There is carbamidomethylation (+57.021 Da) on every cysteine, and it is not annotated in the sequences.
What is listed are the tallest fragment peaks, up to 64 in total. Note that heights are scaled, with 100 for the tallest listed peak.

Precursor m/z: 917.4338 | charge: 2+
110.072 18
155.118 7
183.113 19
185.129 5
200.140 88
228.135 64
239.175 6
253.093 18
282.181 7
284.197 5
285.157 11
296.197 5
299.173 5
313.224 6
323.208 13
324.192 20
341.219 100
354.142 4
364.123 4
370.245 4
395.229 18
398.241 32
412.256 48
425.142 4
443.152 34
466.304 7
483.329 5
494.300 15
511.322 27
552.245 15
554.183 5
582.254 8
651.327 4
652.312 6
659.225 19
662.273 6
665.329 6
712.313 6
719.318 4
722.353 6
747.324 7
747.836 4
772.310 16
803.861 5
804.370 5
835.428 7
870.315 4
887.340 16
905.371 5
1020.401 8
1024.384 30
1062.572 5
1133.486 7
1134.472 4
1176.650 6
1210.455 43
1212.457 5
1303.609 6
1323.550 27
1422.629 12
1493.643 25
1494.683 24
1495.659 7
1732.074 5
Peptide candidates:
1) NLIAVLGEHDLSEHDGD, probability 99%
Mods: none; Theoretical neutral mass: 1832.8541 Da; Matched intensity: 74%; Cleavages seen: 10 of 16; Protein match: Coagulation factor VII (F7, P08709); Protein's organism: Homo sapiens; Stretches of unproven order: N1-L2, G7-E8, S12-E13, H14-D17
Fragment matches:
443.152 y4
659.225 y6
772.310 y7
887.340 y8
1024.384 y9
1210.455 y11
1323.550 y12
662.273 y12++
1422.629 y13
1493.643 y14
747.324 y14++
803.861 y15++
228.135 b2
341.219 b3
412.256 b4
511.322 b5
1062.572 b10
425.142 y4-H2O
554.183 y5-H2O
323.208 b3-H2O
324.192 b3-NH3
395.229 b4-NH3
494.300 b5-NH3
200.140 a2
313.224 a3
483.329 a5
185.129 int. IA
253.093 int. HD
284.197 int. IAV
354.142 int. SEH
110.072 Imm-H
804.370 y15++ isotope

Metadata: Sample organism: Homo sapiens. Method used for fragmentation: HCD.